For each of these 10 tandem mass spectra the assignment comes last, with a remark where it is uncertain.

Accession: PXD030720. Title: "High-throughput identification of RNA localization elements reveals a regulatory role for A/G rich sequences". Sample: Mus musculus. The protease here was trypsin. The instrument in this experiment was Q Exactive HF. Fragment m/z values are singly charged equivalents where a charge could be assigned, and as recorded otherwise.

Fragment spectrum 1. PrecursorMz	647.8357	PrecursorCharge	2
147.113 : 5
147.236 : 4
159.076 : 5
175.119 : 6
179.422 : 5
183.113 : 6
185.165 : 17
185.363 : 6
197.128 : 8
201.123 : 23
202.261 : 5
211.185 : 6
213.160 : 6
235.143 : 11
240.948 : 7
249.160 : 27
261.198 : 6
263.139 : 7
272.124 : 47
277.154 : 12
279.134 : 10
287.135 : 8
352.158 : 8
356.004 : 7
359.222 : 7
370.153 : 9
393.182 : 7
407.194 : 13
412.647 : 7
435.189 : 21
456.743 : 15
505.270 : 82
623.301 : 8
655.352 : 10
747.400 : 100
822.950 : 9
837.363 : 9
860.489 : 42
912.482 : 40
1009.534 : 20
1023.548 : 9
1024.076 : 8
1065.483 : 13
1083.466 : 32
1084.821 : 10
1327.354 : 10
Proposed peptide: GDVYLVGTTNAGK, probability 90%
Modifications: none
Molecular formula: C56H91N15O20
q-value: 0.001
Protein match: Nitric oxide-associated protein 1 (Noa1, Q9JJG9)
Order not shown by the fragments: G1-V3, V6-G12
Fragment ions:
y1: 147.11
y8: 747.40
y9: 860.49
y10: 1023.55
b3: 272.12
b4: 435.19
a4: 407.19
TNA internal: 287.14

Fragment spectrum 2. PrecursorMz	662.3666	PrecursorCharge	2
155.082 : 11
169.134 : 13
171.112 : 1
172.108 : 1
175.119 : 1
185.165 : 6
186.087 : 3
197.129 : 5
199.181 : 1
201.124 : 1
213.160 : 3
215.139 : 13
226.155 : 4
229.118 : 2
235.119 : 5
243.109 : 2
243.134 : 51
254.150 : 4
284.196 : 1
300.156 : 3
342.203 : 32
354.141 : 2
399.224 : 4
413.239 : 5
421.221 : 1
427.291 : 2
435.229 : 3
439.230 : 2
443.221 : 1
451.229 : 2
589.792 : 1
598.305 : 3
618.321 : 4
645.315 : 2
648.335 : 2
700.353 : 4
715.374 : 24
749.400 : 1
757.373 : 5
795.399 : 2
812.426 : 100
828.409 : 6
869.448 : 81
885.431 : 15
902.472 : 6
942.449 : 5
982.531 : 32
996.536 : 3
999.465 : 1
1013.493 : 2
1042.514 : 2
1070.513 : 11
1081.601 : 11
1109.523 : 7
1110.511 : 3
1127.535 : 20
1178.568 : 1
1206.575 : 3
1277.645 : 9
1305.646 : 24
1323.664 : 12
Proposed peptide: EIVLTVEDLHR, probability 70%
Fragment ions:
y1: 175.12
y7: 869.45
y7^2+: 435.23
y8: 982.53
y9: 1081.60
b2: 243.13
b3: 342.20
a2: 215.14
IVLT internal: 427.29

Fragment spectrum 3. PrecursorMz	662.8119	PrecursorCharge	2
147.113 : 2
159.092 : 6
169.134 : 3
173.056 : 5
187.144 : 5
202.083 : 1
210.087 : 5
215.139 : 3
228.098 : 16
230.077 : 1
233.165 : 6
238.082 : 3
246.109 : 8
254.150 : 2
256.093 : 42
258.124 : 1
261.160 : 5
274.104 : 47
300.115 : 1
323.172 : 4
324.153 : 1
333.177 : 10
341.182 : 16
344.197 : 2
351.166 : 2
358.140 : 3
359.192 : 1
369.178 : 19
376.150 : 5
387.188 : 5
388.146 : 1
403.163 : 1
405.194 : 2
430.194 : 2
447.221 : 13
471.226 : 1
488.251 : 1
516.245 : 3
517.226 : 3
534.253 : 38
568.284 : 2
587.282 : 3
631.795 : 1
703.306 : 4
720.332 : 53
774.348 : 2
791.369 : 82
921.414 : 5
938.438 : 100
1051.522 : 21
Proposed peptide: DGTLFAWSNGEK, probability 99%
Modifications: none
Molecular formula: C59H85N15O20
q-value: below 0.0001
Protein match: Eukaryotic translation initiation factor 2A (Eif2a, Q8BJW6)
Order not shown by the fragments: D1-G2, G10-E11
Fragment ions:
y1: 147.11
y3: 333.18
y4: 447.22
y6: 720.33
y8: 938.44
y9: 1051.52
b2: 173.06
b3: 274.10
b4: 387.19
b5: 534.25
b7: 791.37
y4-NH3: 430.19
y5-NH3: 517.23
y6-NH3: 703.31
y7-NH3: 774.35
y8-NH3: 921.41
b3-H2O: 256.09
b4-H2O: 369.18
b5-H2O: 516.25
b6-H2O: 587.28
a3: 246.11
a4: 359.19
TL-CO internal: 187.14
SN internal: 202.08
TL internal: 215.14
LF-CO internal: 233.17
AW internal: 258.12
LF internal: 261.16
SNGE internal: 388.15
FAW internal: 405.19
Imm-W: 159.09

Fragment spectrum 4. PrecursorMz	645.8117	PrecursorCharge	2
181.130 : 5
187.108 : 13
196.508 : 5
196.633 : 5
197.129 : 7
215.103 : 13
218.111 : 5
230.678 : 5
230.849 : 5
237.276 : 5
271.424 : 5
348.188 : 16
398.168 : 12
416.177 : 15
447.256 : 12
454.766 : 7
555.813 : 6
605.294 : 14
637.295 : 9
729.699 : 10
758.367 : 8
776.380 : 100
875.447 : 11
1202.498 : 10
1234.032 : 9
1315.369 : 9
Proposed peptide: VDNSVEAEVNSK, probability 90%
Modifications: none
Molecular formula: C52H87N15O23
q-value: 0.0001
Protein match: G-protein coupled receptor-associated sorting protein 1 (Gprasp1, Q5U4C1)
Order not shown by the fragments: V1-D2, N3-S4, E6-E8, N10-K12
Fragment ions:
y3: 348.19
y4: 447.26
y7: 776.38
y8: 875.45
b2: 215.10
b4: 416.18
y7-H2O: 758.37
b4-H2O: 398.17
a2: 187.11
prec-NH3^2+: 637.30

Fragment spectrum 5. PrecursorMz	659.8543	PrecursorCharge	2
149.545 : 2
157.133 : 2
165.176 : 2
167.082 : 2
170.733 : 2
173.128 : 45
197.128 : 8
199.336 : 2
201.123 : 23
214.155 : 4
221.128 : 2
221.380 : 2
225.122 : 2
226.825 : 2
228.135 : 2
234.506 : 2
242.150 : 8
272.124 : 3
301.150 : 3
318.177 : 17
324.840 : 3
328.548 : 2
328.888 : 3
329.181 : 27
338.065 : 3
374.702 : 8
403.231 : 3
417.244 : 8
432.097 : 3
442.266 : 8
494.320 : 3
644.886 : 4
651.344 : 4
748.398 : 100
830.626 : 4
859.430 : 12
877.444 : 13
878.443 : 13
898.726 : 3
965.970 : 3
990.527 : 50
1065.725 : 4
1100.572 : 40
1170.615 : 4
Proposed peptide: SLQLEPSFVGNK, probability 99%
Modifications: none
Molecular formula: C59H95N15O19
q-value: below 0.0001
Protein match: Rapamycin-insensitive companion of mTOR (Rictor, Q6QI06)
Order not shown by the fragments: S1-L2, S7-F8, G10-K12
Fragment ions:
y3: 318.18
y4: 417.24
y6: 651.34
y7: 748.40
y7^2+: 374.70
y8: 877.44
y9: 990.53
b2: 201.12
b3: 329.18
b4: 442.27
y3-NH3: 301.15
y8-H2O: 859.43
y10-H2O: 1100.57
a2: 173.13
LQ-CO internal: 214.16
LQ internal: 242.15
y8 iso1: 878.44

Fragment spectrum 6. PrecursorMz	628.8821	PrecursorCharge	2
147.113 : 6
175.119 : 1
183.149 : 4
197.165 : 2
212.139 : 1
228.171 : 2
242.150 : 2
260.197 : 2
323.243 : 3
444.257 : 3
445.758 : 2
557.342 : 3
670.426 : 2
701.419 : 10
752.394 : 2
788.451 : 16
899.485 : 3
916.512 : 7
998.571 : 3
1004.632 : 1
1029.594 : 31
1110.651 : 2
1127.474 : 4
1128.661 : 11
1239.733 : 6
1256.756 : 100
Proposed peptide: KVLQSPATTALK, probability 99%
Modifications: none
Molecular formula: C56H101N15O17
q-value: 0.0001
Protein match: Polyribonucleotide nucleotidyltransferase 1, mitochondrial (Pnpt1, Q8K1R3)
Order not shown by the fragments: P6-A10
Fragment ions:
y1: 147.11
y2: 260.20
y7: 701.42
y8: 788.45
y9: 916.51
y10: 1029.59
y11: 1128.66
b2: 228.17
b11: 1110.65
y9-NH3: 899.49
b3-H2O: 323.24
prec: 1256.76
LQ internal: 242.15

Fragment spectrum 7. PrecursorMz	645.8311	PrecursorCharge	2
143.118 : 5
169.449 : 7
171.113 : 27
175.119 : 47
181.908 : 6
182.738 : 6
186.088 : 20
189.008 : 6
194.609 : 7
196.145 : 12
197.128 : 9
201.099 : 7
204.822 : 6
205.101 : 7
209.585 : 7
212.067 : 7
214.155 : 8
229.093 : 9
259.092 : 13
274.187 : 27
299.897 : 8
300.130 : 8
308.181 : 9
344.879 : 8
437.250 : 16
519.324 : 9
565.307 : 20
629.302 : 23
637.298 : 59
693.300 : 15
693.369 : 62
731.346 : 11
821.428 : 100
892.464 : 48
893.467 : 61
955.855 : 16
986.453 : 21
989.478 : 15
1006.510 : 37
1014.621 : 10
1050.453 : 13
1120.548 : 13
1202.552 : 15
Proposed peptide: VANNAQQQYVR, probability 99%
Modifications: none
Molecular formula: C54H87N19O18
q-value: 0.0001
Protein match: ATP-dependent RNA helicase DDX54 (Ddx54, Q8K4L0)
Order not shown by the fragments: V1-A2
Fragment ions:
y1: 175.12
y2: 274.19
y3: 437.25
y4: 565.31
y5: 693.37
y6: 821.43
y7: 892.46
y8: 1006.51
y9: 1120.55
b2: 171.11
y8-NH3: 989.48
a2: 143.12
AN internal: 186.09
NN-CO internal: 201.10
NN internal: 229.09
ANN internal: 300.13

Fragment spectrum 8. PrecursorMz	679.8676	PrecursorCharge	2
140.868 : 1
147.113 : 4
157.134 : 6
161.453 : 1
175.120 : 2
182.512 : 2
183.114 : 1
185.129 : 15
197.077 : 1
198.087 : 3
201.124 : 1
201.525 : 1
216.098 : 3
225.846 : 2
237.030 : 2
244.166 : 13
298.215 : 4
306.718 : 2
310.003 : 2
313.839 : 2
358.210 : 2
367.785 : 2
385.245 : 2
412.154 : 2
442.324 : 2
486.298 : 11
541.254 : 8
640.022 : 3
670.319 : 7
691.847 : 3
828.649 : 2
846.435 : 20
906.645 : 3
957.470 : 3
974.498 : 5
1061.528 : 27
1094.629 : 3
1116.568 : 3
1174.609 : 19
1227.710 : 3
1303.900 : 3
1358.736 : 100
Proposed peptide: ALLSQSASDKNPK, probability 99%
Modifications: none
Molecular formula: C57H99N17O21
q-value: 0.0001
Protein match: UPF0711 protein C18orf21 homolog (Q5XFZ0)
Order not shown by the fragments: A1-L2, S6-K10
Fragment ions:
y1: 147.11
y2: 244.17
y3: 358.21
y8: 846.44
y9: 974.50
y10: 1061.53
y11: 1174.61
b2: 185.13
b3: 298.22
b4: 385.25
y9-NH3: 957.47
a2: 157.13
prec: 1358.74
LS-H2O internal: 183.11
SQ-H2O internal: 198.09
LS internal: 201.12
SQ internal: 216.10

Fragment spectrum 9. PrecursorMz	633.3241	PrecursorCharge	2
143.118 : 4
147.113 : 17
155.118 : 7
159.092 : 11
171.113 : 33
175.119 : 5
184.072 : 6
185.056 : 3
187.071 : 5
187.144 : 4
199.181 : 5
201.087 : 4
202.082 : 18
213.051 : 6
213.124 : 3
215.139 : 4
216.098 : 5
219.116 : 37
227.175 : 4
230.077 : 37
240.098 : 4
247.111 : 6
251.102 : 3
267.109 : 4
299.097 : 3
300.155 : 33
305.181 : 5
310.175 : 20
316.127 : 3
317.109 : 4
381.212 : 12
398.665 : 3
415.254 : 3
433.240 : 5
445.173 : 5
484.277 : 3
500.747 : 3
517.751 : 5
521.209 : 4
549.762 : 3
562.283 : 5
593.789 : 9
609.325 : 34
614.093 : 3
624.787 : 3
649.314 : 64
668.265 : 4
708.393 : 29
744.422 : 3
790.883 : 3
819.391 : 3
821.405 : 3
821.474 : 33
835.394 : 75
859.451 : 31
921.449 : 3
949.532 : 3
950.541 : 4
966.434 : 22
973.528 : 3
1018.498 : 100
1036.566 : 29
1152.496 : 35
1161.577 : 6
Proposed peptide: NDSQLVVEAYK, probability 99%
Modifications: none
Molecular formula: C55H88N14O20
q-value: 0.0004
Protein match: Formin-binding protein 1 (Fnbp1, Q80TY0)
Order not shown by the fragments: N1-D2, V7-E8
Fragment ions:
y1: 147.11
y2: 310.18
y3: 381.21
y5: 609.33
y6: 708.39
y7: 821.47
y8: 949.53
y9: 1036.57
b2: 230.08
b3: 317.11
b4: 445.17
b2-NH3: 213.05
b3-H2O: 299.10
a2: 202.08
VEA internal: 300.16

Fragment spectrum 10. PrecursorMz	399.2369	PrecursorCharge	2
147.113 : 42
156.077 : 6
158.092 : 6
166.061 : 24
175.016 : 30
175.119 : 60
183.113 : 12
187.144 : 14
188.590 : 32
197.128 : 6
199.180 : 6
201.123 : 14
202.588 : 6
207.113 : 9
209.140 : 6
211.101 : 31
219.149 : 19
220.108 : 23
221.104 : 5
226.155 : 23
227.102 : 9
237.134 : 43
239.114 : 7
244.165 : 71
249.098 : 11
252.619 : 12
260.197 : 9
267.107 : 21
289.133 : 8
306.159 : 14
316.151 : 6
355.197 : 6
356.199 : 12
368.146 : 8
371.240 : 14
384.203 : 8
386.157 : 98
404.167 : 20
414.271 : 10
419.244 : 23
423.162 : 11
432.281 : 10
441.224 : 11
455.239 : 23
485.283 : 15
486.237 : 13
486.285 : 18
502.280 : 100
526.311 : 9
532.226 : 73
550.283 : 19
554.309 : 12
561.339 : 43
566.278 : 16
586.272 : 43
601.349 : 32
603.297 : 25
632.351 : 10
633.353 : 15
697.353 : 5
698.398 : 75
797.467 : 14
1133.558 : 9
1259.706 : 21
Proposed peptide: VHFGLPK, probability 99%
Modifications: none
Molecular formula: C39H60N10O8
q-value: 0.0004
Protein match: Activating signal cointegrator 1 complex subunit 3 (Ascc3, E9PZJ8)
Order not shown by the fragments: none
Fragment ions:
y1: 147.11
y2: 244.17
y4: 414.27
y5: 561.34
y6: 698.40
b2: 237.13
b3: 384.20
b4: 441.22
b5: 554.31
y2-H2O: 226.16
b6-H2O: 633.35
a2: 209.14
a5: 526.31
prec: 797.47
HFGL internal: 455.24